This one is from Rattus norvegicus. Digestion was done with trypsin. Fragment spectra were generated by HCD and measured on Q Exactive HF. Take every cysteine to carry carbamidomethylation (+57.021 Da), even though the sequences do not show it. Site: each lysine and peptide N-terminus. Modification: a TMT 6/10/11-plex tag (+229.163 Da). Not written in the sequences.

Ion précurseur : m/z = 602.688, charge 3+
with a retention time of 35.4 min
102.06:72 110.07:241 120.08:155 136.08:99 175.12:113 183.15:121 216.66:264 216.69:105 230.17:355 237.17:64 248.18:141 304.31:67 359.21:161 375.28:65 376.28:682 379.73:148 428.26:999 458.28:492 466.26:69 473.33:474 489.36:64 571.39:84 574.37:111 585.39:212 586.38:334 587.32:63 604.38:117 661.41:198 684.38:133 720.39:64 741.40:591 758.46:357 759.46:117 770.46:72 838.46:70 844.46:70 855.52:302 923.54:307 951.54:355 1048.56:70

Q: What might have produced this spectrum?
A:
- EVPEGPIPPSTPK 99%

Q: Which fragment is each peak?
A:
mz,ion
102.06,immonium E
230.17,tag ion
237.17,y2^2
359.21,b1
376.28,y1
379.73,y5^2
428.26,y6^2
458.28,b2
473.33,y2
661.41,y4
684.38,b4
741.40,b5
758.46,y5
838.46,b6
855.52,y6
923.54,a7
951.54,b7

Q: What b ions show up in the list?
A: b1, b2, b4, b5, b6 and b7.

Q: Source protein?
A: Beta-galactosidase (Glb1, A6I3N5), residues 360 to 372.

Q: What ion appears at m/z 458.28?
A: The peak at m/z 458.28 comes from b2, that is, the first 2 residues (EV), charge 1+.

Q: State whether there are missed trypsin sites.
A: None.